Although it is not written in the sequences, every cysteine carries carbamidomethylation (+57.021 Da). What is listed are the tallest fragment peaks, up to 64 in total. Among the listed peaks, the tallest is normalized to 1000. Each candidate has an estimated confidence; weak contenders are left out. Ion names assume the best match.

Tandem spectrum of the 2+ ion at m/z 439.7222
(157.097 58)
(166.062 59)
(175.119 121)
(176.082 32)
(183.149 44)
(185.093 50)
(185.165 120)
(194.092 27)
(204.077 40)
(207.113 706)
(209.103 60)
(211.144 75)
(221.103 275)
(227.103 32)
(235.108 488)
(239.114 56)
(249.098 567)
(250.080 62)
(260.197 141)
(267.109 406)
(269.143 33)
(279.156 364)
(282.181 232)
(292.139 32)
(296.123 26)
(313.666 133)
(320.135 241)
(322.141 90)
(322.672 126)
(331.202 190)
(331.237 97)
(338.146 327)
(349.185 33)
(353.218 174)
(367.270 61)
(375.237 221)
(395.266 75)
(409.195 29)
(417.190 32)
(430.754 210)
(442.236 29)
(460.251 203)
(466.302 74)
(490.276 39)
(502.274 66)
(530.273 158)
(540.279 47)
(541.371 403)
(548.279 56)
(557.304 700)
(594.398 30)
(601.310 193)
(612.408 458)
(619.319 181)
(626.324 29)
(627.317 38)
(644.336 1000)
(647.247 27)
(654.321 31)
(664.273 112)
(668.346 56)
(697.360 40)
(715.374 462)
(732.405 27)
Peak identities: 175.119 -> y1 | 460.251 -> y4 | 557.304 -> y5 | 279.156 -> y5 2+ | 644.336 -> y6 | 322.672 -> y6 2+ | 715.374 -> y7 | 235.108 -> b2 | 322.141 -> b3 | 442.236 -> y4-H2O | 540.279 -> y5-NH3 | 626.324 -> y6-H2O | 313.666 -> y6-H2O 2+ | 697.360 -> y7-H2O | 349.185 -> y7-H2O 2+ | 207.113 -> a2 | 157.097 -> int. GV | 185.093 -> int. SP | 227.103 -> int. PE
Matches: {"YASPEGVR": 0.99}
Chemical formula: C38H59N11O13
Cleavages seen: 5 of 7
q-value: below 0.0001
From protein: Transketolase (tkt, O67642)
Measured neutral mass: 877.430 Da
Probably co-isolated: EHAPIAIK (2+, m/z 439.76): 260.197 -> y2 | 267.109 -> b2 | 338.146 -> b3 | 541.371 -> y5 | 548.279 -> b5 | 612.408 -> y6 | 619.319 -> b6 | 732.405 -> b7

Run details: Sample organism: Aquifex aeolicus. Experimental condition: strain: VF5; material: cells; medium: SME mineral medium with thiosulfate under H2/CO2; time: late exponential phase; extract: total protein extract (5% SDS), S-Trap digestion. Enzyme used for proteolysis: trypsin. Fragment spectra were generated by HCD and measured on Q Exactive.